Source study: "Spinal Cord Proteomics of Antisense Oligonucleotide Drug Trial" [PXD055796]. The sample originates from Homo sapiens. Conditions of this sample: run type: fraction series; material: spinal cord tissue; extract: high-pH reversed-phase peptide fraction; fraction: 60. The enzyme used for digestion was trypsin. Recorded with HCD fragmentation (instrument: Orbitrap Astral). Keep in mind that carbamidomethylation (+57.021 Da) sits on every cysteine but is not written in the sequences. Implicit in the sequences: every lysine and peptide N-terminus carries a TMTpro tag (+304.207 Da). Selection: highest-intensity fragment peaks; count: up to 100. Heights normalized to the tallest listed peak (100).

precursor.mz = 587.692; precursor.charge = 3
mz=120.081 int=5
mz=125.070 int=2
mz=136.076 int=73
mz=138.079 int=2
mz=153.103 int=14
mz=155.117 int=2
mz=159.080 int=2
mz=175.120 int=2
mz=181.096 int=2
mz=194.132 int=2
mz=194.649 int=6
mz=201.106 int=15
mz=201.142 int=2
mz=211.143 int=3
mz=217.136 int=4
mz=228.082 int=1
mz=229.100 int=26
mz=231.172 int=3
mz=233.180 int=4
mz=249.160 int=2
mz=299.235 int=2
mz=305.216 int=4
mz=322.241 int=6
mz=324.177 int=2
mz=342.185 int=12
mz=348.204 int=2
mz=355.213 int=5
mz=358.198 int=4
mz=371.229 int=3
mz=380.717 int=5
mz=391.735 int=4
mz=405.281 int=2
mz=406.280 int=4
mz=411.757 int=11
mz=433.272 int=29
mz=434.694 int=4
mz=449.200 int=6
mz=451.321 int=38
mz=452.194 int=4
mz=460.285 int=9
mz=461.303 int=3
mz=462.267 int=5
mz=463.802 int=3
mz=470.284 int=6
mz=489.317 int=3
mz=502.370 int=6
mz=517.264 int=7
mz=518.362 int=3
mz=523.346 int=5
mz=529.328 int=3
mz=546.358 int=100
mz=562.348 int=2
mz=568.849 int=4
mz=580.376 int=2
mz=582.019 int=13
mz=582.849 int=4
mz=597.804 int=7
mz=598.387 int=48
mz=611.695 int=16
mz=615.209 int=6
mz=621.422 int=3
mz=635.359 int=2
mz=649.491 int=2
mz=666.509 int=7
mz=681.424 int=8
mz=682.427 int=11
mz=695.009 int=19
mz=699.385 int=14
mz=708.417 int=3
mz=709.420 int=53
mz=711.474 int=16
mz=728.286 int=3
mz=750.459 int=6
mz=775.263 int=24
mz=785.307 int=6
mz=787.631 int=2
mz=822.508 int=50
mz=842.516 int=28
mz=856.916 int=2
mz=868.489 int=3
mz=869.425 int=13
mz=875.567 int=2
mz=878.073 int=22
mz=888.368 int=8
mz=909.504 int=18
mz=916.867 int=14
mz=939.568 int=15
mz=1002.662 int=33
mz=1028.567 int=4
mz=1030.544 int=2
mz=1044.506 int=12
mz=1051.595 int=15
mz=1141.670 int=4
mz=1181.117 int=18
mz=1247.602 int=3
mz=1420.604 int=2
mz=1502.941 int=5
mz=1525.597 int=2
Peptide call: QLYLPMLFK
Confidence in the match: firm, 99%
Formula: C73[13C]14H139N13[15N]4O18S | Explained intensity: 54% | Cleavages seen: 8 of 8 | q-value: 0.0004 | Organism: Homo sapiens | Order taken from the database: none
Peaks accounted for:
- imm(F), 120.081
- imm(Y), 136.076
- int. PM-28, 201.106
- int. LP, 211.143
- int. PM, 229.100
- cleaved tag, 305.216
- int. LPM, 342.185
- a1, 405.281
- b1, 433.272
- y1, 451.321
- y5^2+, 470.284
- a2, 518.362
- b2-17, 529.328
- b2, 546.358
- y2-18, 580.376
- p-17^3+, 582.019
- y2, 598.387
- a3, 681.424
- b3, 709.420
- y3, 711.474
- b4, 822.508
- y4, 842.516
- y5, 939.568